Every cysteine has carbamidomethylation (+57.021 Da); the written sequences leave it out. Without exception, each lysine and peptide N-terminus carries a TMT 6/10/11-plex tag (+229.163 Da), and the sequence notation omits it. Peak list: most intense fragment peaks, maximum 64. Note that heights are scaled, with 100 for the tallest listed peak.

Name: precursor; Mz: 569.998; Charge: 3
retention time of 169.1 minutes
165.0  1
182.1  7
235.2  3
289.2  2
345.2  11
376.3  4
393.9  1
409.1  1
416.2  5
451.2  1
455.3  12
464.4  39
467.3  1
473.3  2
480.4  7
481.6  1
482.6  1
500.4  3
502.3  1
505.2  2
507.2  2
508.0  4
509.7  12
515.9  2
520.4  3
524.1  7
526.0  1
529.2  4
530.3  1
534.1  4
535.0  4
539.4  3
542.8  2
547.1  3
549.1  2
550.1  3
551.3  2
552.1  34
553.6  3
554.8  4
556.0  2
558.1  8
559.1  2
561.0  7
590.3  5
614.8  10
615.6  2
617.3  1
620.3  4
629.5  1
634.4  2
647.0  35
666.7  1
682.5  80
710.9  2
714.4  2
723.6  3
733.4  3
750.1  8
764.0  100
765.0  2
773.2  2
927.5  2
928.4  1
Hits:
#1 HLPPAALHLIAYY (0.99)
PTMs: only the fixed ones
Molecular formula: C81[13C]4H127N18[15N]O18
Bond coverage: 6 of 12
Protein: Tyrosine-protein kinase BAZ1B (BAZ1B, Q9UIG0)
Protein's organism: Homo sapiens
Precursor neutral mass: 1706.972 Da
Annotated peaks:
182.1 → y1
345.2 → y2
416.2 → y3
529.2 → y4
614.8 → y11^2+
480.4 → b2
534.1 → b8^2+
590.3 → b9^2+
647.0 → b10^2+
682.5 → b11^2+
455.3 → b11^3+
764.0 → b12^2+
509.7 → b12^3+
481.6 → b2 13C
530.3 → y4 13C

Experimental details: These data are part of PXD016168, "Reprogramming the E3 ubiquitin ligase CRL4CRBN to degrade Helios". The sample originates from Homo sapiens. Conditions of this sample: run type: fraction series; strain: Jurkat; material: cells; health: T-cell acute lymphoblastic leukemia cell line; time: 4 hours; tmt channels: vehicle (DMSO) x3, ALV1 1 µM, ALV2 1 µM; fraction: 7. Digestion protease: trypsin. Which instrument and fragmentation? Orbitrap Fusion Lumos and CID. Fragment tolerance: 0.5 m/z.